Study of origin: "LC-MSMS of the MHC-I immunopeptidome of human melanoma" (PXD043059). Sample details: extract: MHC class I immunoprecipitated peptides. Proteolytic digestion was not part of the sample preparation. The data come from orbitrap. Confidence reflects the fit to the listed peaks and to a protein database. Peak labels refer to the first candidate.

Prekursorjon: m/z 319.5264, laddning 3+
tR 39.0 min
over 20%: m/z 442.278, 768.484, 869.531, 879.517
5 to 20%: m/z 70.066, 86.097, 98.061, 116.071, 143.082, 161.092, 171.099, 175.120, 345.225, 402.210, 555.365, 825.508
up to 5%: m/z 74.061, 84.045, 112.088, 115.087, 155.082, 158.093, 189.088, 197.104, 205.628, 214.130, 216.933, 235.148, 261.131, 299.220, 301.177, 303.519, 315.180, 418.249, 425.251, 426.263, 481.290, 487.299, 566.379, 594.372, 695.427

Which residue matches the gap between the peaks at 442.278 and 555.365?
The interval measures 113.087 and matches leucine or isoleucine (L/I), residue mass 113.084.

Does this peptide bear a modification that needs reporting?
No reportable modification.

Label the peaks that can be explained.
y1 +R at 175.120, y3 +GL at 345.225, y4 +P at 442.278, y5 +I at 555.365, y7 +GR at 768.484, y8 +T at 869.531, b2 +ST at 189.088, b4 +GR at 402.210, y1-NH3 at 158.093, y4-NH3 at 425.251, y8-H2O²⁺ at 426.263, a2 at 161.092, int. PG at 155.082, int. GR at 214.130, int. TGR at 315.180, imm P at 70.066, imm T at 74.061, imm L/I at 86.097, imm R-NH3 at 112.088

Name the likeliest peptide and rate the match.
STGRIPGLR
Est. probability: 99%